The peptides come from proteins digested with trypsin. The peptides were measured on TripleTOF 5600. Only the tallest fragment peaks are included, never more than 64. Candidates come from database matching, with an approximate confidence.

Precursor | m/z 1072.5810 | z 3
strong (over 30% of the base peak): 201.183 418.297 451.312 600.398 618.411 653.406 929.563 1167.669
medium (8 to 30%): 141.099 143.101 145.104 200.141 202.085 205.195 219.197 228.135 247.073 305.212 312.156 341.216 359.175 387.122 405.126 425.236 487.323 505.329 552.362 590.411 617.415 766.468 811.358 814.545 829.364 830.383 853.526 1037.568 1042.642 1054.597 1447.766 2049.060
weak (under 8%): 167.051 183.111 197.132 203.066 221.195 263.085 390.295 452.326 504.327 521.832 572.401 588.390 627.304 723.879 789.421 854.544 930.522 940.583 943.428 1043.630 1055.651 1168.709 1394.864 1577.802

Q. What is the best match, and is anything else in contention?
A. (+304.21)-ISIPVDISDSDMMLNIINSSITTK(+304.21)
Estimated confidence: 99%
Not ruled out: none in contention

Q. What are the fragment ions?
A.
m/z 200.14: internal LN-CO
m/z 203.07: internal SD
m/z 228.14: internal LN
m/z 247.07: internal DM
m/z 305.21: whole tag
m/z 312.16: internal PVD
m/z 341.22: internal LNI
m/z 359.18: internal MLN
m/z 390.30: a1+
m/z 405.13: internal SDSD
m/z 418.30: b1+
m/z 425.24: internal IPVD
m/z 451.31: y1+
m/z 487.32: b2-H2O+
m/z 505.33: b2+
m/z 552.36: y2+
m/z 590.41: a3+
m/z 600.40: b3-H2O+
m/z 618.41: b3+
m/z 653.41: y3+
m/z 814.55: b5+
m/z 853.53: y5+
m/z 929.56: b6+
m/z 1037.57: y7-NH3+
m/z 1042.64: b7+
m/z 1054.60: y7+
m/z 1167.67: y8+
m/z 1577.80: b12+
m/z 2049.06: b16+

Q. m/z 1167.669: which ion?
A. The identity of the m/z 1167.669 peak is y8+: the last 8 residues (INSSITTK), charge 1+.

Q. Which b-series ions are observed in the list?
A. b1, b2, b3, b5, b6, b7, b12 and b16.